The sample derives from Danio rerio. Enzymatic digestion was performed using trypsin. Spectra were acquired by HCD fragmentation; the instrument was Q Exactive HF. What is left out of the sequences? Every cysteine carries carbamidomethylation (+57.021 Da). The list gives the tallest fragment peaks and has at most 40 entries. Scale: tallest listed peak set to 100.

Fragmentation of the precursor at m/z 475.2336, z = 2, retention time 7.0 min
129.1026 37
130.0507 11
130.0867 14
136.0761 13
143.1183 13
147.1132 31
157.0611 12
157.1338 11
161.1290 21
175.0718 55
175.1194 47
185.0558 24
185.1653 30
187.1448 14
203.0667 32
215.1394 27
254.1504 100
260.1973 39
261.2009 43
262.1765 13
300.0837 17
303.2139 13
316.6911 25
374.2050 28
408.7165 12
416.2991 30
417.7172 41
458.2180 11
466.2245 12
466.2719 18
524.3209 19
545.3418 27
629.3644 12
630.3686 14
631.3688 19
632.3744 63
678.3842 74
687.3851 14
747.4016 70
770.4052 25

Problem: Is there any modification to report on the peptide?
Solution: Nope.

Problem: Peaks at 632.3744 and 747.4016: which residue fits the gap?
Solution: A difference of 115.0272 is observed; it matches aspartate (D), residue mass 115.0269.

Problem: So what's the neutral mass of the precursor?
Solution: 948.453 Da, obtained as 2 × (m/z − 1.00728).

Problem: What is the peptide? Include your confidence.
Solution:
1) DSDSELKR	99%

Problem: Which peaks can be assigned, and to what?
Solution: [(175.12, "y1"), (303.21, "y2"), (416.30, "y3"), (545.34, "y4"), (632.37, "y5"), (316.69, "y5^2"), (747.40, "y6"), (374.21, "y6^2"), (417.72, "y7^2"), (203.07, "b2"), (408.72, "y7-H2O^2"), (185.06, "b2-H2O"), (300.08, "b3-H2O"), (175.07, "a2"), (466.22, "prec-H2O^2")]

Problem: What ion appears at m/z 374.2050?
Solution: m/z 374.2050 is y6^2: the last 6 residues (DSELKR), charge 2+.

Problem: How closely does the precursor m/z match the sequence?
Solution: Theoretical m/z 475.2329; mass error +1.5 ppm.

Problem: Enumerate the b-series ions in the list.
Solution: b2.

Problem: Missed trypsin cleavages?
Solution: 1 altogether: after K7.